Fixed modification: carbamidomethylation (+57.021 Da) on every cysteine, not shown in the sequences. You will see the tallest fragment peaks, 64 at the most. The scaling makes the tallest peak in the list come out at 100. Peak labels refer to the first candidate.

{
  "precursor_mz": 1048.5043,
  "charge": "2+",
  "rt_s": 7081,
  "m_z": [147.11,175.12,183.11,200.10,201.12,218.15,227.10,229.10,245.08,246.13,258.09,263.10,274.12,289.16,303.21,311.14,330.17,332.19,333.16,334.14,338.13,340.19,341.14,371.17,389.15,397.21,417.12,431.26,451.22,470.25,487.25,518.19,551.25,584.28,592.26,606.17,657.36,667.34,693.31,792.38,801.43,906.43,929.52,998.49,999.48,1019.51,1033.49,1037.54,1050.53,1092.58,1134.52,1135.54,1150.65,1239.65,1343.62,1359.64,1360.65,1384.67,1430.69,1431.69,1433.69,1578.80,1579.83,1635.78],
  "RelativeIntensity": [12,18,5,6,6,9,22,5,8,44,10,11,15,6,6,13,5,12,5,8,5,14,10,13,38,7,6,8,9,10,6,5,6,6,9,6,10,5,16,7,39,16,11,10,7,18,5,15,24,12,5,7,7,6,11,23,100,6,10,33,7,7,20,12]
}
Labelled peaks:
- y(1) +K, 147.11
- y(2) +A, 218.15
- y(3) +N, 332.19
- y(4) +V, 431.26
- y(7) +PCI, 801.43
- y(8) +K, 929.52
- y(9) +Y, 1092.58
- y(10) +F, 1239.65
- b(2) +CL, 274.12
- b(3) +D, 389.15
- b(4) +E, 518.19
- y(2)-NH3, 201.12
- a(2), 246.13
- int. PEL, 340.19
- int. PCI, 371.17
- int. PCIV, 470.25
- int. PELF, 487.25
Likeliest peptide: CLDEPELFYKPCIVNAK
Chance of being right: 0.90
Modifications: only the fixed ones
Formula: C94H146N22O28S2
Theoretical neutral mass: 2095.0118 Da
Precursor mass error: -8.5 ppm
Share of listed intensity explained: 31%
From protein: Protein quiver (G4VKC4)
Residues: 65-81
Precursor neutral mass: 2094.994 Da
Order not shown by the fragments: C1-L2, P5-L7, P11-I13
Likely interfering peptide: FDAQGFAPQDINVTSSENR [z=2] - y(1) 175.12, b(2) 263.10, y(2) 289.16, b(3) 334.14, y(5) 592.26, y(6) 693.31, y(7) 792.38, y(8) 906.43, y(9) 1019.51, y(12) 1359.64, y(13) 1430.69

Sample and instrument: Organism(s): Schistosoma mansoni. Sample details: material: male posterior third (back end); time: adult, 45 days after mouse infection; sex: male. The digestion used trypsin.